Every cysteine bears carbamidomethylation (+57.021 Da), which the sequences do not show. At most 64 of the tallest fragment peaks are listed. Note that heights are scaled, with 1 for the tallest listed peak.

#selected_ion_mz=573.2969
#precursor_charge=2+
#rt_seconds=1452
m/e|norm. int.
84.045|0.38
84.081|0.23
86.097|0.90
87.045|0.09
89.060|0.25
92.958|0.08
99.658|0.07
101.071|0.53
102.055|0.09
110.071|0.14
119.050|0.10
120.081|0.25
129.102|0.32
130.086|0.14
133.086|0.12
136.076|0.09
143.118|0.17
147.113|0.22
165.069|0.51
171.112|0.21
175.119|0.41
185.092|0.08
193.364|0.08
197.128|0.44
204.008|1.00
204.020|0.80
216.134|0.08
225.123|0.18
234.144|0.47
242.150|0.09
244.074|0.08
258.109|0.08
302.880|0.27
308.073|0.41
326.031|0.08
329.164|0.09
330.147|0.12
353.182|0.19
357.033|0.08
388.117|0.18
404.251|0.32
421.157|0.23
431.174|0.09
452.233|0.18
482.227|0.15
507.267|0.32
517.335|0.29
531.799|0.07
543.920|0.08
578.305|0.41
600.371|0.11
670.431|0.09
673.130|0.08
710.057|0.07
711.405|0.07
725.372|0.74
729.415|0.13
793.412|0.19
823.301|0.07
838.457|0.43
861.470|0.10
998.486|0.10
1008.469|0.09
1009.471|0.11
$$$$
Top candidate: [Gln->pyro-Glu]-QLQEM[Oxidation]LGLSK
Est. probability: 0.99
Molecular formula: C49H84N12O17S
Monoisotopic mass: 1144.5798 Da
Bond coverage: 7 of 9
From protein: Protein transport protein Sec23A (Sec23a, Q01405)
Location: 199-208
Taxon: Mus musculus
Neutral mass: 1144.579 Da
Assigned peaks: [(84.045, "a1"), (84.081, "imm(K-NH3)"), (86.097, "imm(L/I)"), (101.071, "imm(Q)"), (102.055, "imm(E)"), (129.102, "y1-H2O"), (130.086, "y1-NH3"), (147.113, "y1"), (197.128, "a2"), (216.134, "y2-H2O"), (225.123, "b2"), (234.144, "y2"), (353.182, "b3"), (404.251, "y4"), (452.233, "y8-H2O^2"), (482.227, "b4"), (517.335, "y5"), (600.371, "y6-CH4SO"), (729.415, "y7-CH4SO"), (793.412, "y7")]
Probable co-eluting peptide: M[Oxidation]CLFAGFQR (2+, m/z 573.27): y1 175.119, b2 308.073, b3 421.157, y4 507.267, y5 578.305, y6 725.372, y7 838.457, y8 998.486

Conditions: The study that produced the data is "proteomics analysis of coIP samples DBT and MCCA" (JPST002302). Organism(s): Mus musculus. Conditions of this sample: treatment: IgG control pull-down. The proteins were cleaved with trypsin. Acquisition details: instrument Q Exactive, fragmentation HCD.